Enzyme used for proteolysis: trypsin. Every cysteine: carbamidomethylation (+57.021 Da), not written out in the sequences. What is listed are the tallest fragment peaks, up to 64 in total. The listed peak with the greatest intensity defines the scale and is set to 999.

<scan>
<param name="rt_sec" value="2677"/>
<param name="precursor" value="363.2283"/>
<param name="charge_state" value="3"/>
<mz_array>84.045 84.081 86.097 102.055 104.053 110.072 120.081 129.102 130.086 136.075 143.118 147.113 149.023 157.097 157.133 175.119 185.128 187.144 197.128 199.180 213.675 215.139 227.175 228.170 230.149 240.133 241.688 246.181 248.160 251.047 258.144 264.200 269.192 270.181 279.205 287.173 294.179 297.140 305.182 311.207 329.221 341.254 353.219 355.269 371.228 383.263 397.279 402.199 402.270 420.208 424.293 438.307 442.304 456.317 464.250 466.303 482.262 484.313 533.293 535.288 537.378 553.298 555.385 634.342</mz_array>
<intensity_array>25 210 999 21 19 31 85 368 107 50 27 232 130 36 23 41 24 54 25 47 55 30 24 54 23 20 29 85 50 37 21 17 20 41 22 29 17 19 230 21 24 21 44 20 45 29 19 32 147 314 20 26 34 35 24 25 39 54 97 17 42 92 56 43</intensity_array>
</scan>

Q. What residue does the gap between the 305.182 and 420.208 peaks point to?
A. Here the gap is 115.026, a match for aspartate (D) with its residue mass of 115.027.

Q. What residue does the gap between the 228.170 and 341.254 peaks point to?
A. Observed difference: 113.084. Matching residue: leucine or isoleucine (L/I). Residue mass: 113.084.

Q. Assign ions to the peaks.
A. y1 = 147.11; y2 = 248.16; y3 = 305.18; y4 = 420.21; y5 = 533.29; y6 = 634.34; b2 = 228.17; b3 = 341.25; b5 = 555.39; y1-18 = 129.10; y1-17 = 130.09; y2-18 = 230.15; y3-18 = 287.17; y4-18 = 402.20; y5-18(2+) = 258.14; b5-18 = 537.38; b5-18(2+) = 269.19; IT-28 internal = 187.14; IT-18 internal = 197.13; II-28 internal = 199.18; IT internal = 215.14; II internal = 227.18; KII internal = 355.27; KIIT internal = 456.32; imm(K-17) = 84.08; imm(L/I) = 86.10

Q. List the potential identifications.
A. {"VKIITIDGTK": "99%"}

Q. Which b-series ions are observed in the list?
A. b2, b3 and b5.

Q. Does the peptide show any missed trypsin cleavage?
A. The count is 1, after K2.

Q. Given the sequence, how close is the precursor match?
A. The deviation from the calculated m/z of 363.2289 is -1.6 ppm.